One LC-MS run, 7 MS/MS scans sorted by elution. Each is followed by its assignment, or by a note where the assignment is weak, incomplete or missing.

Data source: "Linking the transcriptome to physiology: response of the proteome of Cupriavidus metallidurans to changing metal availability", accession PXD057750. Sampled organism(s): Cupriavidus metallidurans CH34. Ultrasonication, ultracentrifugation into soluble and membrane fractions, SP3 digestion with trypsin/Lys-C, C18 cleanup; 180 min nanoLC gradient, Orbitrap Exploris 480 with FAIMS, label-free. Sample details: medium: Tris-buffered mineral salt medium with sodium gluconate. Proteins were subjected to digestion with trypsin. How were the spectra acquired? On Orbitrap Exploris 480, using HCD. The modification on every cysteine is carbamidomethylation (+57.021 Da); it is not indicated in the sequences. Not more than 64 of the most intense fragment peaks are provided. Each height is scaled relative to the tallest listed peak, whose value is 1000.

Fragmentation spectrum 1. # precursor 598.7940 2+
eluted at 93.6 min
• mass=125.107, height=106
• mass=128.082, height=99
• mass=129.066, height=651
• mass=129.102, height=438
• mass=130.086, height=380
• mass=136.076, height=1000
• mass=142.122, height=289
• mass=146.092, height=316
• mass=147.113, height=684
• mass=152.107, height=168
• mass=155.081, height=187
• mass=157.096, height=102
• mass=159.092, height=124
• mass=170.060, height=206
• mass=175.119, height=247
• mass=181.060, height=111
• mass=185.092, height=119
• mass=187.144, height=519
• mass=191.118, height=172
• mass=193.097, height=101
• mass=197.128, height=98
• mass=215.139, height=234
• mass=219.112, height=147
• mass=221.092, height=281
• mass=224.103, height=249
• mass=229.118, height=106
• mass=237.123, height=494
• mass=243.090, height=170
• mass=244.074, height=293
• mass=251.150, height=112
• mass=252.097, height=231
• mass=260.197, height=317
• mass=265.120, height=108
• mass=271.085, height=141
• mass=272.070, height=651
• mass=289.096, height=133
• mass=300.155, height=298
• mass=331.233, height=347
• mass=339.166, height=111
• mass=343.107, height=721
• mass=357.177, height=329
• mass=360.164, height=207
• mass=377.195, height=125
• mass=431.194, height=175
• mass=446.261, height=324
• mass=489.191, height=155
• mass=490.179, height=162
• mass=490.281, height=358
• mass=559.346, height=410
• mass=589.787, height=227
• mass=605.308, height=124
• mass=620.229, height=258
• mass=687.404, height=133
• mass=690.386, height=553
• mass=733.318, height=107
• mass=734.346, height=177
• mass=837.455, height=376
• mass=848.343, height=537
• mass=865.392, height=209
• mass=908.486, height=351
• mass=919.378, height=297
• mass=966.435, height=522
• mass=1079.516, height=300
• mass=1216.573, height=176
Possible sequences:
1) QCAFMLDALK (confident, 99%)
Stretches of unproven order: Q1-C2
Explained peaks:
• mass=125.107, height=106 [none]
• mass=128.082, height=99 [none]
• mass=129.066, height=651 [none]
• mass=129.102, height=438 [y(1)-H2O]
• mass=130.086, height=380 [y(1)-NH3]
• mass=136.076, height=1000 [none]
• mass=142.122, height=289 [none]
• mass=146.092, height=316 [none]
• mass=147.113, height=684 [y(1)]
• mass=152.107, height=168 [none]
• mass=155.081, height=187 [none]
• mass=157.096, height=102 [none]
• mass=159.092, height=124 [none]
• mass=170.060, height=206 [none]
• mass=175.119, height=247 [none]
• mass=181.060, height=111 [none]
• mass=185.092, height=119 [none]
• mass=187.144, height=519 [none]
• mass=191.118, height=172 [none]
• mass=193.097, height=101 [none]
• mass=197.128, height=98 [none]
• mass=215.139, height=234 [none]
• mass=219.112, height=147 [none]
• mass=221.092, height=281 [none]
• mass=224.103, height=249 [none]
• mass=229.118, height=106 [none]
• mass=237.123, height=494 [none]
• mass=243.090, height=170 [none]
• mass=244.074, height=293 [none]
• mass=251.150, height=112 [none]
• mass=252.097, height=231 [none]
• mass=260.197, height=317 [y(2)]
• mass=265.120, height=108 [none]
• mass=271.085, height=141 [b(2)-H2O]
• mass=272.070, height=651 [b(2)-NH3]
• mass=289.096, height=133 [b(2)]
• mass=300.155, height=298 [internal LDA]
• mass=331.233, height=347 [y(3)]
• mass=339.166, height=111 [none]
• mass=343.107, height=721 [b(3)-NH3]
• mass=357.177, height=329 [none]
• mass=360.164, height=207 [none]
• mass=377.195, height=125 [none]
• mass=431.194, height=175 [internal MLDA]
• mass=446.261, height=324 [y(4)]
• mass=489.191, height=155 [b(4)-H2O]
• mass=490.179, height=162 [b(4)-NH3]
• mass=490.281, height=358 [none]
• mass=559.346, height=410 [y(5)]
• mass=589.787, height=227 [precursor-H2O^2+]
• mass=605.308, height=124 [none]
• mass=620.229, height=258 [b(5)-H2O]
• mass=687.404, height=133 [none]
• mass=690.386, height=553 [y(6)]
• mass=733.318, height=107 [b(6)-H2O]
• mass=734.346, height=177 [none]
• mass=837.455, height=376 [y(7)]
• mass=848.343, height=537 [b(7)-H2O]
• mass=865.392, height=209 [none]
• mass=908.486, height=351 [y(8)]
• mass=919.378, height=297 [b(8)-H2O]
• mass=966.435, height=522 [none]
• mass=1079.516, height=300 [none]
• mass=1216.573, height=176 [none]

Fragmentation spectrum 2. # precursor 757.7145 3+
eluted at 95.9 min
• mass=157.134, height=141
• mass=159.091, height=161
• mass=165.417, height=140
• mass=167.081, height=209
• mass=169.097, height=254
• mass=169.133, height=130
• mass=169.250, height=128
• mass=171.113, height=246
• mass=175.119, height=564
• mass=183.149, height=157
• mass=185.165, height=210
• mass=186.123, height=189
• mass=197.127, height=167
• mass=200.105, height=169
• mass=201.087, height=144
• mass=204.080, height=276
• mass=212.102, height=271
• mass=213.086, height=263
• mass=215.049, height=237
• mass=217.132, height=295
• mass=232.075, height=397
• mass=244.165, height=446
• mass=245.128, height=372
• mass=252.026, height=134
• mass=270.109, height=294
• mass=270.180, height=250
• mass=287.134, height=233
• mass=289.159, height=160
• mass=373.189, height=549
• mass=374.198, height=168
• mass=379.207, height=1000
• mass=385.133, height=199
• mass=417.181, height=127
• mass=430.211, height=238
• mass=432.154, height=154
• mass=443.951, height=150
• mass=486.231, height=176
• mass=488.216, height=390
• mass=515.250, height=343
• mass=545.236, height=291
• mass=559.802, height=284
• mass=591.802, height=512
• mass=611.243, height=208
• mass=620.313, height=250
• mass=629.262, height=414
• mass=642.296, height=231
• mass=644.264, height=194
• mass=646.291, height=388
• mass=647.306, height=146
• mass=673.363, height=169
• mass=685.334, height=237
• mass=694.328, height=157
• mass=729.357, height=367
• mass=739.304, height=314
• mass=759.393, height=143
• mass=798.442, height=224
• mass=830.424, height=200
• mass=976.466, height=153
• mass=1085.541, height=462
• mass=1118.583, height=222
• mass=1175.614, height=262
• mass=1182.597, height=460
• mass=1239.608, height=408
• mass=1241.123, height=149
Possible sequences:
1) ACAEAGLVFIGPPASAIHAM[+15.9949]GSK (fairly confident, 90%)
Stretches of unproven order: A1-C2, A3-E4, A5-I10, P13-S15, H18-K23
Explained peaks:
• mass=157.134, height=141 [none]
• mass=159.091, height=161 [none]
• mass=165.417, height=140 [none]
• mass=167.081, height=209 [none]
• mass=169.097, height=254 [none]
• mass=169.133, height=130 [none]
• mass=169.250, height=128 [none]
• mass=171.113, height=246 [none]
• mass=175.119, height=564 [none]
• mass=183.149, height=157 [none]
• mass=185.165, height=210 [none]
• mass=186.123, height=189 [none]
• mass=197.127, height=167 [none]
• mass=200.105, height=169 [none]
• mass=201.087, height=144 [none]
• mass=204.080, height=276 [a(2)]
• mass=212.102, height=271 [none]
• mass=213.086, height=263 [none]
• mass=215.049, height=237 [none]
• mass=217.132, height=295 [none]
• mass=232.075, height=397 [b(2)]
• mass=244.165, height=446 [none]
• mass=245.128, height=372 [none]
• mass=252.026, height=134 [none]
• mass=270.109, height=294 [none]
• mass=270.180, height=250 [internal GLV]
• mass=287.134, height=233 [none]
• mass=289.159, height=160 [none]
• mass=373.189, height=549 [none]
• mass=374.198, height=168 [none]
• mass=379.207, height=1000 [none]
• mass=385.133, height=199 [none]
• mass=417.181, height=127 [none]
• mass=430.211, height=238 [none]
• mass=432.154, height=154 [b(4)]
• mass=443.951, height=150 [none]
• mass=486.231, height=176 [y(10)-NH3^2+]
• mass=488.216, height=390 [none]
• mass=515.250, height=343 [none]
• mass=545.236, height=291 [none]
• mass=559.802, height=284 [y(12)-CH4SO^2+]
• mass=591.802, height=512 [y(12)^2+]
• mass=611.243, height=208 [none]
• mass=620.313, height=250 [y(13)^2+]
• mass=629.262, height=414 [y(6)-NH3]
• mass=642.296, height=231 [none]
• mass=644.264, height=194 [none]
• mass=646.291, height=388 [y(6)]
• mass=647.306, height=146 [none]
• mass=673.363, height=169 [none]
• mass=685.334, height=237 [none]
• mass=694.328, height=157 [none]
• mass=729.357, height=367 [none]
• mass=739.304, height=314 [none]
• mass=759.393, height=143 [y(7)]
• mass=798.442, height=224 [none]
• mass=830.424, height=200 [y(8)]
• mass=976.466, height=153 [none]
• mass=1085.541, height=462 [y(11)]
• mass=1118.583, height=222 [none]
• mass=1175.614, height=262 [y(13)-CH4SO]
• mass=1182.597, height=460 [y(12)]
• mass=1239.608, height=408 [y(13)]
• mass=1241.123, height=149 [none]

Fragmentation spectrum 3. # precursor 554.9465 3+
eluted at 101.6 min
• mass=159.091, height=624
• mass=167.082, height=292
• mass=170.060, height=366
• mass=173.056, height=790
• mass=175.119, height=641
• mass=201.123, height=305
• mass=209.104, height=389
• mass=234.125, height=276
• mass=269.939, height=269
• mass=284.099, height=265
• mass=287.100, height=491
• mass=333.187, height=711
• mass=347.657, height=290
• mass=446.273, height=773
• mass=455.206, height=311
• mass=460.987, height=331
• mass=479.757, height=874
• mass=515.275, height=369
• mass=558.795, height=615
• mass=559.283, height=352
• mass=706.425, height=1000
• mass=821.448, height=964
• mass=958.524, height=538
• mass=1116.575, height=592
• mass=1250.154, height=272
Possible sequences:
1) DGNFISAHDFLIASR (confident, 99%)
Stretches of unproven order: D1-G2, F4-I5, F10-L11, A13-S14
Explained peaks:
• mass=159.091, height=624 [none]
• mass=167.082, height=292 [none]
• mass=170.060, height=366 [none]
• mass=173.056, height=790 [b(2)]
• mass=175.119, height=641 [y(1)]
• mass=201.123, height=305 [internal IS]
• mass=209.104, height=389 [internal AH]
• mass=234.125, height=276 [none]
• mass=269.939, height=269 [none]
• mass=284.099, height=265 [none]
• mass=287.100, height=491 [b(3)]
• mass=333.187, height=711 [y(3)]
• mass=347.657, height=290 [none]
• mass=446.273, height=773 [y(4)]
• mass=455.206, height=311 [none]
• mass=460.987, height=331 [none]
• mass=479.757, height=874 [y(8)^2+]
• mass=515.275, height=369 [y(9)^2+]
• mass=558.795, height=615 [y(10)^2+]
• mass=559.283, height=352 [none]
• mass=706.425, height=1000 [y(6)]
• mass=821.448, height=964 [y(7)]
• mass=958.524, height=538 [y(8)]
• mass=1116.575, height=592 [y(10)]
• mass=1250.154, height=272 [none]

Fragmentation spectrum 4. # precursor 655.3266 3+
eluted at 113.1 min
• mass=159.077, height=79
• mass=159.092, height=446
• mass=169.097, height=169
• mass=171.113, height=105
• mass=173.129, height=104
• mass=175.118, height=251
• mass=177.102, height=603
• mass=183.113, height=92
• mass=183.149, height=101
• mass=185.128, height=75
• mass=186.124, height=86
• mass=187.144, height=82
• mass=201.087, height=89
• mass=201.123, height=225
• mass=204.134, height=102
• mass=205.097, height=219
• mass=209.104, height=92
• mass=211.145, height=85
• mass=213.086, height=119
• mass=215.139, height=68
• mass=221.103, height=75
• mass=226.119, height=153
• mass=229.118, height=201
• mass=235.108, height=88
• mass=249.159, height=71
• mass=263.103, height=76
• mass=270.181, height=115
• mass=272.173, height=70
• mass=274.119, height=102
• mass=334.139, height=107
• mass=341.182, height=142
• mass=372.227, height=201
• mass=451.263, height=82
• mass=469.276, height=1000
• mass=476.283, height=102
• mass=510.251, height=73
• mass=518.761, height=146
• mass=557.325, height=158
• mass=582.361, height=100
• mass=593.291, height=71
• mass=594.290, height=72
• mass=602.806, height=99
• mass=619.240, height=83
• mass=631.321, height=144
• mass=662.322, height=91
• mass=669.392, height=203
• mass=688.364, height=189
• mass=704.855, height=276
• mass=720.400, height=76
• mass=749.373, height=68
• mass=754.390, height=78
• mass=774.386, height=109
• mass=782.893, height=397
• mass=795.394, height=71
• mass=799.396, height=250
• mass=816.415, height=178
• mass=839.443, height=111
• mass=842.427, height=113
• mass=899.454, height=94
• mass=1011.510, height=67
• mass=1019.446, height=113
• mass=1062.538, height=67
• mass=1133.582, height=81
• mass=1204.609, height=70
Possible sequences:
1) IDTPDGSFDAYLSLPPAGK (fairly confident, 90%)
Stretches of unproven order: I1-D2, T3-L12, P16-A17, G18-K19
Explained peaks:
• mass=159.077, height=79 [none]
• mass=159.092, height=446 [none]
• mass=169.097, height=169 [none]
• mass=171.113, height=105 [none]
• mass=173.129, height=104 [none]
• mass=175.118, height=251 [none]
• mass=177.102, height=603 [none]
• mass=183.113, height=92 [none]
• mass=183.149, height=101 [none]
• mass=185.128, height=75 [none]
• mass=186.124, height=86 [y(2)-H2O]
• mass=187.144, height=82 [none]
• mass=201.087, height=89 [none]
• mass=201.123, height=225 [a(2)]
• mass=204.134, height=102 [y(2)]
• mass=205.097, height=219 [none]
• mass=209.104, height=92 [none]
• mass=211.145, height=85 [none]
• mass=213.086, height=119 [none]
• mass=215.139, height=68 [none]
• mass=221.103, height=75 [none]
• mass=226.119, height=153 [internal PAG]
• mass=229.118, height=201 [b(2)]
• mass=235.108, height=88 [none]
• mass=249.159, height=71 [none]
• mass=263.103, height=76 [none]
• mass=270.181, height=115 [none]
• mass=272.173, height=70 [none]
• mass=274.119, height=102 [none]
• mass=334.139, height=107 [internal FDA]
• mass=341.182, height=142 [none]
• mass=372.227, height=201 [y(4)]
• mass=451.263, height=82 [none]
• mass=469.276, height=1000 [y(5)]
• mass=476.283, height=102 [none]
• mass=510.251, height=73 [none]
• mass=518.761, height=146 [none]
• mass=557.325, height=158 [none]
• mass=582.361, height=100 [y(6)]
• mass=593.291, height=71 [none]
• mass=594.290, height=72 [none]
• mass=602.806, height=99 [none]
• mass=619.240, height=83 [none]
• mass=631.321, height=144 [y(12)-NH3^2+]
• mass=662.322, height=91 [none]
• mass=669.392, height=203 [y(7)]
• mass=688.364, height=189 [none]
• mass=704.855, height=276 [none]
• mass=720.400, height=76 [none]
• mass=749.373, height=68 [none]
• mass=754.390, height=78 [none]
• mass=774.386, height=109 [none]
• mass=782.893, height=397 [none]
• mass=795.394, height=71 [none]
• mass=799.396, height=250 [none]
• mass=816.415, height=178 [none]
• mass=839.443, height=111 [none]
• mass=842.427, height=113 [none]
• mass=899.454, height=94 [none]
• mass=1011.510, height=67 [none]
• mass=1019.446, height=113 [none]
• mass=1062.538, height=67 [none]
• mass=1133.582, height=81 [none]
• mass=1204.609, height=70 [none]

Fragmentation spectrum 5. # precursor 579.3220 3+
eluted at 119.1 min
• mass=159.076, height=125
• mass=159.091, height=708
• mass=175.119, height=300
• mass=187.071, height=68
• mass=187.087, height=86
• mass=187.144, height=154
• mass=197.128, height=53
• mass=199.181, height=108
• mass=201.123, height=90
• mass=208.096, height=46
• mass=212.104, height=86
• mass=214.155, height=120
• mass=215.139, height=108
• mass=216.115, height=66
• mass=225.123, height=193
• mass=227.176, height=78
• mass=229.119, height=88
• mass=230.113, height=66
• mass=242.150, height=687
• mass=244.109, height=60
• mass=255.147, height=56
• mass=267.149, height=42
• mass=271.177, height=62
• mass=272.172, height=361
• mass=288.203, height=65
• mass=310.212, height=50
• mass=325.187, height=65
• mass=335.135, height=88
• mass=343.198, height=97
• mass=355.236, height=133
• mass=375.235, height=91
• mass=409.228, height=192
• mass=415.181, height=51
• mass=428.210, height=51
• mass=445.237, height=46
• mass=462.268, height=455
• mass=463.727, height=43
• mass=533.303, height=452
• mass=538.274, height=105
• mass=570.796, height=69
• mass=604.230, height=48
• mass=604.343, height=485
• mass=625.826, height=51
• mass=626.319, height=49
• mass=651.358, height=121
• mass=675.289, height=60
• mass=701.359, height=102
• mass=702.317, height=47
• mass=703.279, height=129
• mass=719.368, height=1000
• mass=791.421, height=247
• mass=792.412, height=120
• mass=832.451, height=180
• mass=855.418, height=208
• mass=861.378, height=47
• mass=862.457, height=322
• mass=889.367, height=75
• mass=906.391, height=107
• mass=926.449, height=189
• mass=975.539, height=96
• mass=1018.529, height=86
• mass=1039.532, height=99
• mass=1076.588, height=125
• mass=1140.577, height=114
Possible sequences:
1) IQILQTLAGM[+15.9949]LEHPR (confident, 99%)
Stretches of unproven order: I1-Q2, L4-Q5, G9-M10
Explained peaks:
• mass=159.076, height=125 [none]
• mass=159.091, height=708 [none]
• mass=175.119, height=300 [y(1)]
• mass=187.071, height=68 [none]
• mass=187.087, height=86 [none]
• mass=187.144, height=154 [none]
• mass=197.128, height=53 [none]
• mass=199.181, height=108 [none]
• mass=201.123, height=90 [none]
• mass=208.096, height=46 [none]
• mass=212.104, height=86 [none]
• mass=214.155, height=120 [a(2)]
• mass=215.139, height=108 [none]
• mass=216.115, height=66 [none]
• mass=225.123, height=193 [b(2)-NH3]
• mass=227.176, height=78 [none]
• mass=229.119, height=88 [none]
• mass=230.113, height=66 [none]
• mass=242.150, height=687 [b(2)]
• mass=244.109, height=60 [none]
• mass=255.147, height=56 [y(2)-NH3]
• mass=267.149, height=42 [none]
• mass=271.177, height=62 [none]
• mass=272.172, height=361 [y(2)]
• mass=288.203, height=65 [none]
• mass=310.212, height=50 [none]
• mass=325.187, height=65 [internal LQT-H2O]
• mass=335.135, height=88 [none]
• mass=343.198, height=97 [internal LQT]
• mass=355.236, height=133 [b(3)]
• mass=375.235, height=91 [none]
• mass=409.228, height=192 [y(3)]
• mass=415.181, height=51 [none]
• mass=428.210, height=51 [y(7)^2+]
• mass=445.237, height=46 [none]
• mass=462.268, height=455 [none]
• mass=463.727, height=43 [y(8)^2+]
• mass=533.303, height=452 [none]
• mass=538.274, height=105 [y(4)]
• mass=570.796, height=69 [y(10)^2+]
• mass=604.230, height=48 [none]
• mass=604.343, height=485 [none]
• mass=625.826, height=51 [y(11)-H2O^2+]
• mass=626.319, height=49 [y(11)-NH3^2+]
• mass=651.358, height=121 [y(5)]
• mass=675.289, height=60 [none]
• mass=701.359, height=102 [none]
• mass=702.317, height=47 [none]
• mass=703.279, height=129 [none]
• mass=719.368, height=1000 [none]
• mass=791.421, height=247 [y(7)-CH4SO]
• mass=792.412, height=120 [none]
• mass=832.451, height=180 [none]
• mass=855.418, height=208 [y(7)]
• mass=861.378, height=47 [none]
• mass=862.457, height=322 [y(8)-CH4SO]
• mass=889.367, height=75 [none]
• mass=906.391, height=107 [none]
• mass=926.449, height=189 [y(8)]
• mass=975.539, height=96 [y(9)-CH4SO]
• mass=1018.529, height=86 [none]
• mass=1039.532, height=99 [y(9)]
• mass=1076.588, height=125 [y(10)-CH4SO]
• mass=1140.577, height=114 [y(10)]

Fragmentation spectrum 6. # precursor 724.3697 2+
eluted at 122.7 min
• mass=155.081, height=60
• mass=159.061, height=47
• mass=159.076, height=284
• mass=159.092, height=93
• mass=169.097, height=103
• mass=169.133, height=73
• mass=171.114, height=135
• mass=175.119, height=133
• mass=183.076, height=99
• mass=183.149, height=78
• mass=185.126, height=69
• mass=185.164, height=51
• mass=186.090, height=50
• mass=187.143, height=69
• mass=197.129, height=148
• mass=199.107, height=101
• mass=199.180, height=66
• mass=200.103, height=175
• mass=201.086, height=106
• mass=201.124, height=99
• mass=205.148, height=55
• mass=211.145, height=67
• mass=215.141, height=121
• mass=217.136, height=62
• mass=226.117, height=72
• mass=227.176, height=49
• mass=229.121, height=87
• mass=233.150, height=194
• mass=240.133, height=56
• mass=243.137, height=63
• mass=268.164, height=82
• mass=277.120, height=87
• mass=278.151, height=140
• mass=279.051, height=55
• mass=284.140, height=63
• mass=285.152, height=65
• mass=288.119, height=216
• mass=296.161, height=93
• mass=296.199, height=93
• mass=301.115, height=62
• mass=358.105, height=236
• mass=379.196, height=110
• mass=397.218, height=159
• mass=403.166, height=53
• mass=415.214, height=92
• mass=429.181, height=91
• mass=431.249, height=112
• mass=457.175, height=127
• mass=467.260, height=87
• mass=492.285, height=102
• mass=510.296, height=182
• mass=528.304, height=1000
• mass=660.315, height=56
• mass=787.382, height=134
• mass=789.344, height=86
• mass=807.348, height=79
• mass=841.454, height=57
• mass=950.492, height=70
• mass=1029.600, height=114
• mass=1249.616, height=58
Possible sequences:
1) SAEFGSVELPPTTL (fairly confident, 90%)
Stretches of unproven order: S1-A2, F4-E8, P11-T12, T13-L14
Explained peaks:
• mass=155.081, height=60 [none]
• mass=159.061, height=47 [none]
• mass=159.076, height=284 [b(2)]
• mass=159.092, height=93 [none]
• mass=169.097, height=103 [none]
• mass=169.133, height=73 [none]
• mass=171.114, height=135 [none]
• mass=175.119, height=133 [none]
• mass=183.076, height=99 [none]
• mass=183.149, height=78 [none]
• mass=185.126, height=69 [none]
• mass=185.164, height=51 [none]
• mass=186.090, height=50 [none]
• mass=187.143, height=69 [none]
• mass=197.129, height=148 [none]
• mass=199.107, height=101 [none]
• mass=199.180, height=66 [none]
• mass=200.103, height=175 [none]
• mass=201.086, height=106 [none]
• mass=201.124, height=99 [none]
• mass=205.148, height=55 [none]
• mass=211.145, height=67 [none]
• mass=215.141, height=121 [y(2)-H2O]
• mass=217.136, height=62 [none]
• mass=226.117, height=72 [none]
• mass=227.176, height=49 [none]
• mass=229.121, height=87 [none]
• mass=233.150, height=194 [y(2)]
• mass=240.133, height=56 [none]
• mass=243.137, height=63 [none]
• mass=268.164, height=82 [none]
• mass=277.120, height=87 [none]
• mass=278.151, height=140 [internal PPT-H2O]
• mass=279.051, height=55 [none]
• mass=284.140, height=63 [none]
• mass=285.152, height=65 [none]
• mass=288.119, height=216 [b(3)]
• mass=296.161, height=93 [internal PPT]
• mass=296.199, height=93 [none]
• mass=301.115, height=62 [none]
• mass=358.105, height=236 [none]
• mass=379.196, height=110 [none]
• mass=397.218, height=159 [none]
• mass=403.166, height=53 [none]
• mass=415.214, height=92 [none]
• mass=429.181, height=91 [none]
• mass=431.249, height=112 [y(4)]
• mass=457.175, height=127 [none]
• mass=467.260, height=87 [none]
• mass=492.285, height=102 [none]
• mass=510.296, height=182 [y(5)-H2O]
• mass=528.304, height=1000 [y(5)]
• mass=660.315, height=56 [none]
• mass=787.382, height=134 [none]
• mass=789.344, height=86 [b(8)-H2O]
• mass=807.348, height=79 [b(8)]
• mass=841.454, height=57 [none]
• mass=950.492, height=70 [none]
• mass=1029.600, height=114 [none]
• mass=1249.616, height=58 [none]

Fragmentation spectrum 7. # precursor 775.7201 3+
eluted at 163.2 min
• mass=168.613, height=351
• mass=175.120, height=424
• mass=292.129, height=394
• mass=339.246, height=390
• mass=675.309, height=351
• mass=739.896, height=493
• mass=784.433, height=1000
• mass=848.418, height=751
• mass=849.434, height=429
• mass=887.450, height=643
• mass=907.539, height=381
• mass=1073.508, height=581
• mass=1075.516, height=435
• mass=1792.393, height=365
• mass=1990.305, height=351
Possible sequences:
1) DPEAVYADVLYQIGALDAM[+15.9949]VR (tentative, 60%)
Explained peaks:
• mass=168.613, height=351 [none]
• mass=175.120, height=424 [y(1)]
• mass=292.129, height=394 [none]
• mass=339.246, height=390 [none]
• mass=675.309, height=351 [b(6)]
• mass=739.896, height=493 [none]
• mass=784.433, height=1000 [y(8)-CH4SO]
• mass=848.418, height=751 [y(8)]
• mass=849.434, height=429 [none]
• mass=887.450, height=643 [none]
• mass=907.539, height=381 [none]
• mass=1073.508, height=581 [b(10)]
• mass=1075.516, height=435 [none]
• mass=1792.393, height=365 [none]
• mass=1990.305, height=351 [none]